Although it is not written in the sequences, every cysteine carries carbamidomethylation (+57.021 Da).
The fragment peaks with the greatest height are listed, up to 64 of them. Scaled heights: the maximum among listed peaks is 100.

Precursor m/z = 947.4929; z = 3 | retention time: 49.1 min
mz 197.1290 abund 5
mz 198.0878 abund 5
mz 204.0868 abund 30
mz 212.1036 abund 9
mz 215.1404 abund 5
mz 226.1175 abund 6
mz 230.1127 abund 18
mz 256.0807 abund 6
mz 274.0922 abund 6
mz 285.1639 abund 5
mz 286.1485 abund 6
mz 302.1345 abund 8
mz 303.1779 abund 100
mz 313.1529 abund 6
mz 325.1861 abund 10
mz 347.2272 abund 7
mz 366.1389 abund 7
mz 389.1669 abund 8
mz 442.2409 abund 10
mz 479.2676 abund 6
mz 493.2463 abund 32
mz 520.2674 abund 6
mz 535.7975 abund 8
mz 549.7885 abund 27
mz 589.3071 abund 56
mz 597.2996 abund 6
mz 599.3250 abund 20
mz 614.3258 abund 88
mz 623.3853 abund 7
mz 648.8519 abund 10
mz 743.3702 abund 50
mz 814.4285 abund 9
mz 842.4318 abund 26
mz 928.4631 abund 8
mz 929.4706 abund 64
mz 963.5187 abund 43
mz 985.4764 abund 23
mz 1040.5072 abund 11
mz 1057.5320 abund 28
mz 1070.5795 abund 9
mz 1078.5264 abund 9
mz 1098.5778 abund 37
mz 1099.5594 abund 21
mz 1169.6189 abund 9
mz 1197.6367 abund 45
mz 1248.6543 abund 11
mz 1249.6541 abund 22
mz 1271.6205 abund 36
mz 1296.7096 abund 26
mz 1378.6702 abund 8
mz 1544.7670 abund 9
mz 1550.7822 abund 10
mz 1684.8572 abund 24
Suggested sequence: DRAVFPQNGLVVSSVDVQSVEPVDQR
Confidence: 99%
Calculated mass: 2839.4464 Da | Error: +3.7 ppm | Share of listed intensity explained: 77% | Bond coverage: 17 of 25 | Organism: Mus musculus | Measured neutral mass: 2839.457 Da | Stretches of unproven order: D1-A3, P6-Q7, S13-V15, P22-D24, Q25-R26
Annotated peaks:
197.1290 internal PV
226.1175 internal PQ
286.1485 y2-NH3
302.1345 internal SVD
303.1779 y2
389.1669 internal SSVD
442.2409 b4
493.2463 b9++
520.2674 y9-H2O++
549.7885 b10++
589.3071 b5
597.2996 y5-NH3
599.3250 b11++
614.3258 y5
648.8519 b12++
743.3702 y6
814.4285 b7
842.4318 y7
928.4631 b8
929.4706 y8
985.4764 b9
1040.5072 y9-NH3
1057.5320 y9
1070.5795 a10
1098.5778 b10
1197.6367 b11
1249.6541 y23++
1271.6205 y11
1296.7096 b12
1544.7670 y14
1684.8572 b16

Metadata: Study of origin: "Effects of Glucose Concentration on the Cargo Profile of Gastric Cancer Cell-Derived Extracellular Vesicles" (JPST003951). The sample comes from Mus musculus. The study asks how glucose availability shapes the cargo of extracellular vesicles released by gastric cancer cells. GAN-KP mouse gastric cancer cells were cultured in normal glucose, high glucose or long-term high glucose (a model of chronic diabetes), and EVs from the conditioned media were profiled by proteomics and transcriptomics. Recorded for this sample: strain: GAN-KP gastric cancer cells; material: extracellular vesicles from conditioned medium. Protease for the digest: trypsin. Instrument of acquisition: Q Exactive.